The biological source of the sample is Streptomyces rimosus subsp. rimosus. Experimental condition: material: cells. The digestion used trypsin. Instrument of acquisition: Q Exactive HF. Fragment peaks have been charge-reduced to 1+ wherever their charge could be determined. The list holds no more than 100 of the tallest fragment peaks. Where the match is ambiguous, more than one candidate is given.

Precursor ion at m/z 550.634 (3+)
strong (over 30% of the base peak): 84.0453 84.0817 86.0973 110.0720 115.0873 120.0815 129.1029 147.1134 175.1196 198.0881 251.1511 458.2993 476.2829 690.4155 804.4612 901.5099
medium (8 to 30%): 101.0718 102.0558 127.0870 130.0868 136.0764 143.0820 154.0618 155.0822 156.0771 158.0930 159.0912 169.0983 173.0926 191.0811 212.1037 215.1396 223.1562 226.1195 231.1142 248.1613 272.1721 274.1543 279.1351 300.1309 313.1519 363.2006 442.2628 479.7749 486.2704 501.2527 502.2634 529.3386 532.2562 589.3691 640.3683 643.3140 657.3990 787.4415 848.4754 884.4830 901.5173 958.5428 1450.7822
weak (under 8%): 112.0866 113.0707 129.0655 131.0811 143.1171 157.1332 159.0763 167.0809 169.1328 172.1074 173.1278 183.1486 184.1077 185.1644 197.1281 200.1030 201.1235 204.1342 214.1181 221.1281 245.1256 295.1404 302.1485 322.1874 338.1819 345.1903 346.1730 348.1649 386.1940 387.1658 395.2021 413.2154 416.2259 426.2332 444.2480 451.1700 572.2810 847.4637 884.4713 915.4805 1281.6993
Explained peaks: 175.12 y1, 1450.78 y14, 200.10 b2, 158.09 y1-NH3, 101.07 a1, 172.11 a2, 84.05 imm Q-NH3, 86.10 imm L/I, 112.09 imm R-NH3, 120.08 imm F
First choice: QAAPTGPRPQPGFGLR
Chance of being right: 60%
Next best: none